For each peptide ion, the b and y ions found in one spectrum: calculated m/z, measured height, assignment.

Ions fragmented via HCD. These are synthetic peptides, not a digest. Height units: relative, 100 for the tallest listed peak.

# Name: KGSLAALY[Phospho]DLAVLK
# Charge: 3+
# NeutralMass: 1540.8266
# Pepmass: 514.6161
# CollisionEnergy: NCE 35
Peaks
147.113 (65) y1;
260.197 (60) y2;
359.265 (18) y3;
386.240 (14) b4;
430.302 (48) y4;
457.277 (47) b5;
507.767 (20) y8^2+;
528.314 (100) b6;
543.386 (37) y5;
641.398 (41) b7;
658.413 (46) y6;
901.443 (78) y7;
999.455 (20) b9
//

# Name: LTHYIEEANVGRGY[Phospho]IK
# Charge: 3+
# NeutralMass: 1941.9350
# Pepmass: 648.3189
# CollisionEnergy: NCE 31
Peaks
147.113 (17) y1;
215.139 (10) b2;
260.197 (6) y2;
352.198 (25) b3;
436.723 (2) y7^2+;
515.261 (12) b4;
529.263 (12) y9^2+;
560.248 (6) y4;
593.784 (12) y10^2+;
628.345 (6) b5;
658.306 (31) y11^2+;
714.848 (79) y12^2+;
757.388 (2) b6;
773.371 (21) y6;
796.379 (100) y13^2+;
842.380 (10) b14^2+;
864.909 (23) y14^2+;
872.439 (2) y7;
915.433 (2) y15^2+;
957.468 (2) b8;
986.482 (8) y8;
1057.519 (6) y9;
1186.562 (4) y10;
1315.604 (6) y11
//

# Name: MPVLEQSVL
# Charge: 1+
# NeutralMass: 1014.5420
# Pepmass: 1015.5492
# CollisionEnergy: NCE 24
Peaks
328.169 (6) b3;
441.253 (13) b4;
446.261 (7) y4;
570.296 (37) b5;
575.304 (6) y5;
688.388 (10) y6;
698.354 (58) b6;
785.386 (52) b7;
787.456 (1) y7;
884.455 (100) b8
//

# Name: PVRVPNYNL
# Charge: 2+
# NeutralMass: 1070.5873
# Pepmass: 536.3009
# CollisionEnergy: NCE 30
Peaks
132.102 (14) y1;
197.128 (8) b2;
246.145 (29) y2;
275.179 (3) b5^2+;
332.200 (38) b6^2+;
353.230 (22) b3;
409.208 (3) y3;
413.732 (39) b7^2+;
452.298 (33) b4;
470.754 (55) b8^2+;
549.351 (4) b5;
620.304 (10) y5;
663.394 (100) b6;
719.372 (2) y6;
826.457 (84) b7;
875.473 (16) y7;
940.500 (36) b8;
974.542 (8) y8
//

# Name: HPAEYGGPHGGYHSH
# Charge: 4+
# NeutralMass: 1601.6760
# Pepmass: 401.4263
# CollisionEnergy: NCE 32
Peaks
156.077 (100) y1;
190.587 (7) y3^2+;
235.119 (77) b2;
243.109 (50) y2;
265.449 (6) y7^3+;
306.156 (40) b3;
335.814 (5) y10^3+;
380.168 (10) y3;
397.670 (33) y7^2+;
435.199 (58) b4;
446.196 (12) y8^2+;
474.707 (11) y9^2+;
503.218 (39) y10^2+;
584.750 (15) y11^2+;
598.262 (14) b5;
657.274 (37) y6;
684.789 (7) y13^2+;
794.333 (10) y7
//

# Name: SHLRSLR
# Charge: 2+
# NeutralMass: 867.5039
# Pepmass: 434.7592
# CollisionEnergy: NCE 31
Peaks
175.119 (82) y1;
225.098 (100) b2;
266.172 (1) y4^2+;
288.203 (6) y2;
291.161 (3) b5^2+;
322.714 (8) y5^2+;
338.182 (18) b3;
347.703 (5) b6^2+;
375.235 (19) y3;
391.243 (12) y6^2+;
494.283 (6) b4;
531.336 (4) y4;
581.315 (10) b5;
644.420 (5) y5;
694.399 (22) b6
//

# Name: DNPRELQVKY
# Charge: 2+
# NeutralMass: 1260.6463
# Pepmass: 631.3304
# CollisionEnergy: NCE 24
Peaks
182.081 (11) y1;
230.077 (6) b2;
310.176 (25) y2;
409.245 (8) y3;
427.212 (9) b7^2+;
476.746 (4) b8^2+;
516.795 (11) y8^2+;
540.793 (100) b9^2+;
573.817 (38) y9^2+;
725.358 (8) b6;
853.416 (30) b7;
952.485 (85) b8;
1080.580 (4) b9
//

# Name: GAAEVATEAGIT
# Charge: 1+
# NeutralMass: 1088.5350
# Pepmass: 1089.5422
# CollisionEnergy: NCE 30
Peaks
200.103 (35) b3;
329.146 (100) b4;
428.214 (85) b5;
499.251 (66) b6;
600.299 (43) b7;
729.341 (26) b8;
800.378 (40) b9;
857.400 (51) b10;
970.484 (18) b11
//

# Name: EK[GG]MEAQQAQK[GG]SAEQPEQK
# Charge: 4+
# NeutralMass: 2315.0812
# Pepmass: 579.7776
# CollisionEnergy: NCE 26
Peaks
147.113 (5) y1;
251.137 (17) y4^2+;
275.171 (8) y2;
315.166 (3) y5^2+;
352.158 (5) b5^2+;
372.188 (5) b2;
379.688 (1) y6^2+;
404.214 (2) y3;
416.187 (15) b6^2+;
453.228 (2) y11^3+;
458.722 (2) y8^2+;
480.216 (10) b7^2+;
495.915 (3) y12^3+;
501.267 (92) y4;
503.228 (4) b3;
515.735 (7) b8^2+;
538.601 (3) y13^3+;
563.262 (4) b13^3+;
579.791 (100) y9^2+;
629.325 (14) y5;
632.271 (5) b4;
643.820 (25) y10^2+;
648.974 (2) y16^3+;
679.339 (52) y11^2+;
700.833 (4) b10^2+;
703.308 (14) b5;
743.368 (27) y12^2+;
744.349 (8) b11^2+;
758.368 (16) y6;
779.868 (7) b12^2+;
807.398 (2) y13^2+;
829.405 (9) y7;
831.367 (14) b6;
842.916 (3) y14^2+;
844.389 (9) b13^2+;
908.418 (3) b14^2+;
916.437 (14) y8;
959.425 (4) b7;
1030.462 (3) b8;
1158.575 (5) y9
//

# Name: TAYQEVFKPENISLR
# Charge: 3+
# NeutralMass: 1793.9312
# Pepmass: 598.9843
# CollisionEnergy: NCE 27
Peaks
173.092 (34) b2;
175.119 (2) y1;
336.155 (8) b3;
375.235 (6) y3;
414.732 (11) y7^2+;
464.214 (3) b4;
478.780 (12) y8^2+;
488.319 (2) y4;
552.314 (15) y9^2+;
601.848 (23) y10^2+;
602.362 (18) y5;
666.370 (75) y11^2+;
692.325 (2) b6;
730.399 (49) y12^2+;
731.405 (11) y6;
811.930 (100) y13^2+;
828.457 (36) y7;
839.393 (2) b7;
847.449 (14) y14^2+;
956.552 (4) y8;
1103.621 (4) y9
//

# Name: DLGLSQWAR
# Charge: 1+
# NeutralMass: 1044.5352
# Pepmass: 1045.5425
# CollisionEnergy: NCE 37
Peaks
175.119 (62) y1;
229.118 (25) b2;
246.156 (14) y2;
286.140 (97) b3;
399.224 (22) b4;
432.235 (15) y3;
486.256 (13) b5;
560.294 (9) y4;
614.314 (8) b6;
647.326 (6) y5;
760.410 (5) y6;
800.394 (6) b7;
817.432 (7) y7;
930.516 (100) y8
//

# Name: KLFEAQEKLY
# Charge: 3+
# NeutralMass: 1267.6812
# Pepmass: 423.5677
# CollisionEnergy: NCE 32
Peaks
182.081 (97) y1;
242.186 (57) b2;
259.652 (7) b4^2+;
295.165 (33) y2;
389.255 (93) b3;
423.260 (100) y3;
518.297 (83) b4;
544.311 (7) b9^2+;
552.303 (50) y4;
589.334 (33) b5;
680.361 (10) y5;
717.393 (7) b6;
751.398 (3) y6;
846.436 (17) b7
//